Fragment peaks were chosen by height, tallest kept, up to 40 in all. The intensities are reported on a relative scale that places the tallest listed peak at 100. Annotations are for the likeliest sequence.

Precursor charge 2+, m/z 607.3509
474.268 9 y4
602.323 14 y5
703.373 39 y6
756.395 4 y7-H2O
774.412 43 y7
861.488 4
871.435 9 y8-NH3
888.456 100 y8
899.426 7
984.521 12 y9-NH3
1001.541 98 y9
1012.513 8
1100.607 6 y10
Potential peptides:
- LVINATQVEAR - very strong, 99%
Mods: none
Mass error: +3.8 ppm
Share of listed intensity explained: 95%
Bond coverage: 7 of 10
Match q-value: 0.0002
Order not shown by the fragments: V8-R11

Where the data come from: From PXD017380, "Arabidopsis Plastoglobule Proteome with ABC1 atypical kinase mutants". In terms of species, the sample is from Arabidopsis thaliana. The sample: strain: Col-0; time: 2.5 weeks growth; medium: soil, 16 hour photoperiod. The digest was prepared with trypsin. Instrument: Q Exactive.